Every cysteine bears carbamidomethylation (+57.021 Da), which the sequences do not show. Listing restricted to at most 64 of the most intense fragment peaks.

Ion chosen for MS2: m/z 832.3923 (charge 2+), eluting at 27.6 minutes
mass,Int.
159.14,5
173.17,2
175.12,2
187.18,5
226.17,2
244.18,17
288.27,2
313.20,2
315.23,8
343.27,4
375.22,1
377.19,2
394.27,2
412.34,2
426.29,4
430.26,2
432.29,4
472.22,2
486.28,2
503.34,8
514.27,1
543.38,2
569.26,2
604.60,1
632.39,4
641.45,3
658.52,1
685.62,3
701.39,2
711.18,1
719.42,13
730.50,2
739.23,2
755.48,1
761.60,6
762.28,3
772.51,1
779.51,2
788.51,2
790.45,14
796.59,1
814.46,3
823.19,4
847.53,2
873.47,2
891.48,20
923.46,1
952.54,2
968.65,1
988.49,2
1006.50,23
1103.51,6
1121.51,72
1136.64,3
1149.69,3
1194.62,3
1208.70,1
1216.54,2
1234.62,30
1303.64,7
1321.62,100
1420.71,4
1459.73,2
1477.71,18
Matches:
* SVGVSIDDTASEAGAER, high
Modifications: none; Calculated monoisotopic mass: 1662.7697 Da; Backbone bonds with an ion: 13 of 16
Annotated peaks:
a2 159.14
b2 187.18
b3 244.18
a4 315.23
b4 343.27
y3 375.22
b5-H2O 412.34
b5 430.26
y4 432.29
y5 503.34
b6 543.38
y6 632.39
b7-NH3 641.45
y7 719.42
y8 790.45
y9 891.48
y10-H2O 988.49
y10 1006.50
y11-H2O 1103.51
y11 1121.51
y12-H2O 1216.54
y12 1234.62
y13-H2O 1303.64
y13 1321.62
y14 1420.71
y15 1477.71

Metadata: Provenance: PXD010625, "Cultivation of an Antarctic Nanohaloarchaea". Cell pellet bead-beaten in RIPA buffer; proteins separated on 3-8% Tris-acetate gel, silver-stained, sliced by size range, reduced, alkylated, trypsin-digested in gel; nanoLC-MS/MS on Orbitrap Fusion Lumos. Experimental condition: run type: fraction series; organism: Candidatus Nanohaloarchaeum antarcticus with Halorubrum lacusprofundi (enrichment co-culture); material: cells (whole cell protein extract); extract: SDS-PAGE gel slice, in-gel trypsin digest; fraction: gel slice below 52 kDa. Protein cleavage by trypsin. Data acquired on Orbitrap Fusion Lumos. Fragment tolerance: 0.5 m/z.